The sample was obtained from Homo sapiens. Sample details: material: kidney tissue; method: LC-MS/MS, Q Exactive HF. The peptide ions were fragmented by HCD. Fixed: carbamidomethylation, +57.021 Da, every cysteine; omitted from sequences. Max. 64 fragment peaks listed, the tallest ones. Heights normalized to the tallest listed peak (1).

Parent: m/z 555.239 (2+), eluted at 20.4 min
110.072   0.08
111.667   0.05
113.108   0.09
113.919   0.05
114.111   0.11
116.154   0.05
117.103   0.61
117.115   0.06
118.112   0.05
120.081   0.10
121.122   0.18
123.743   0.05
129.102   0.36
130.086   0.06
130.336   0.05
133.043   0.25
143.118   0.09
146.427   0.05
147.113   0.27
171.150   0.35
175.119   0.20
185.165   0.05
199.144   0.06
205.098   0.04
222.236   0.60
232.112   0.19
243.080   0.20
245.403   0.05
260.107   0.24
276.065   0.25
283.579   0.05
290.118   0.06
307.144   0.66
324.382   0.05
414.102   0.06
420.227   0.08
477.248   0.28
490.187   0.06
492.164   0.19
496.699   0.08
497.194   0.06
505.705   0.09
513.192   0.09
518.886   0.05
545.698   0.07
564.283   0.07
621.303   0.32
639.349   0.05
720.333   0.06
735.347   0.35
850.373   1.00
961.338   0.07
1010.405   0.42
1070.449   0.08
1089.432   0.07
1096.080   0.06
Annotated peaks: y(1) +K (147.113); y(2) +C (307.144); y(3) +L (420.227); y(4) +G (477.248); y(5) +S (564.283); y(6) +G (621.303); y(7) +N (735.347); y(8) +D (850.373); y(9) +C (1010.405); y(9)++ (505.705); b(2) +VC (260.107); y(1)-H2O (129.102); y(1)-NH3 (130.086); y(2)-NH3 (290.118); y(9)-H2O++ (496.699); y(9)-NH3++ (497.194); a(2) (232.112); int(CD) (276.065); imm(C(cam)) (133.043)
Suggested sequence: VCDNGSGLCK, confident, 99%
Modified residues: only the fixed ones | Elemental formula: C42H72N14O17S2 | Calculated monoisotopic mass: 1108.4641 Da | Neutral mass: 1108.463 Da | Residues whose order the peaks leave open: none